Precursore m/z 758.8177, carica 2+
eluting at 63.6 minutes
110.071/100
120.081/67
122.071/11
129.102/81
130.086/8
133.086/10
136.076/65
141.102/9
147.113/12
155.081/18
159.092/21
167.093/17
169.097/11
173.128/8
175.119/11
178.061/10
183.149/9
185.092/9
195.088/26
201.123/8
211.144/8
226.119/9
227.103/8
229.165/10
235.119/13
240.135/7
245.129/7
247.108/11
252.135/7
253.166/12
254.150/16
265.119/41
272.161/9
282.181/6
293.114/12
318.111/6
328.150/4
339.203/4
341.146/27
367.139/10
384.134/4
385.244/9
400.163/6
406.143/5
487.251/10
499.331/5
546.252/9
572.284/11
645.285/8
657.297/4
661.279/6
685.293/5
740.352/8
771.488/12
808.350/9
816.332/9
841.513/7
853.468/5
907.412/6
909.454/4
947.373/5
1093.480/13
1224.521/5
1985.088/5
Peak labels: {"y1 +K": 147.11, "y4 +HMM": 546.25, "y5 +D": 661.28, "y6 +F": 808.35, "y7 +V": 907.41, "y9 +GE": 1093.48, "y10 +M": 1224.52, "b2 +EY": 293.11, "y1-H2O": 129.10, "y1-NH3": 130.09, "y11-H2O^2": 685.29, "b3-H2O": 406.14, "a2": 265.12, "internal MGE": 318.11, "internal DHM": 384.13, "internal FDH": 400.16, "H immonium": 110.07, "F immonium": 120.08, "Y immonium": 136.08}
Leading candidate: EYMGEVFDHMMK
Est. probability: 99%
Other candidates: -
Theoretical neutral mass: 1515.6196 Da; Mass error: +0.8 ppm; Cleavages seen: 7 of 11; Observed mass: 1515.621 Da; Stretches of unproven order: E1-Y2, G4-E5, H9-M11

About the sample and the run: This one is from Homo sapiens. Sample conditions: material: lung tumor tissue; clinical group: non-small cell lung carcinoma; extract: MHC class I immunoprecipitation (W6/32), eluted peptides. Data were acquired on peptides that had not been treated with a protease. Instrument | orbitrap.